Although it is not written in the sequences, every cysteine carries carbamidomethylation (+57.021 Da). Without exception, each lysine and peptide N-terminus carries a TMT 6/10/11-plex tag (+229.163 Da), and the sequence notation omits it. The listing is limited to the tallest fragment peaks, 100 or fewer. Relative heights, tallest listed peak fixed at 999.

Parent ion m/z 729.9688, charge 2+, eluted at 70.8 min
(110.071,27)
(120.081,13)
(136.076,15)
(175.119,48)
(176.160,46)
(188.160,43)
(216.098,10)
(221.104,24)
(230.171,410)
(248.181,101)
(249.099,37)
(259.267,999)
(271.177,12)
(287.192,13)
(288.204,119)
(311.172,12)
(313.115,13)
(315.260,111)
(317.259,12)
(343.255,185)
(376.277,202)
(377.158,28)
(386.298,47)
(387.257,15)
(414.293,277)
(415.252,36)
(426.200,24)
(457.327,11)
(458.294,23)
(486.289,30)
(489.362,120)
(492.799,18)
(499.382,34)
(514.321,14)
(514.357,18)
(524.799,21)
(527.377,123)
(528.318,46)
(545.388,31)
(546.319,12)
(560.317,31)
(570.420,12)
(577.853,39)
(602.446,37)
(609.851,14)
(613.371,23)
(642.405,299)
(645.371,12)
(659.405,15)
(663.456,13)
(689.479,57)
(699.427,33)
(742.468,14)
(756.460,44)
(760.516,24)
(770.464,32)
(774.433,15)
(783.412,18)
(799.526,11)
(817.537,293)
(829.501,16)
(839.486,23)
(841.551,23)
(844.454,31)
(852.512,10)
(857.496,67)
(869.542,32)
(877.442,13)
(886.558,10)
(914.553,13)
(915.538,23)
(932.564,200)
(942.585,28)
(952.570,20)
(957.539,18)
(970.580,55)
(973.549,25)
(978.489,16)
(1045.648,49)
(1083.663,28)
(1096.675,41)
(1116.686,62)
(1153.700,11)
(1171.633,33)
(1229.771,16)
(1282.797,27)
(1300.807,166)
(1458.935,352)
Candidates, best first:
* LAIN(deam)GASIIK [firm]
Modifications: deamidation on N4
Chemical formula: C61[13C]8H121N13[15N]2O18
Mass error: +0.5 ppm
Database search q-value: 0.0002
Fragment ions: int GAS (216.098), whole tag (230.171), a1 (315.260), b1 (343.255), y1 (376.277), a2 (386.298), b2 (414.293), y2 (489.362), a3 (499.382), y8-18^2+ (514.321), b3 (527.377), y3 (602.446), b4 (642.405), y4 (689.479), b5 (699.427), a6 (742.468), y5 (760.516), b6 (770.464), y6-18 (799.526), y6 (817.537), a7 (829.501), b7-18 (839.486), b7 (857.496), y7-18 (914.553), y7-17 (915.538), y7 (932.564), a8 (942.585), b8-18 (952.570), b8 (970.580), y8 (1045.648), b9 (1083.663), y9 (1116.686), prec (1458.935)

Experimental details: The sample is from Bacillus subtilis PY79. Proteins were cut into peptides with trypsin. Instrument of acquisition: Orbitrap Fusion.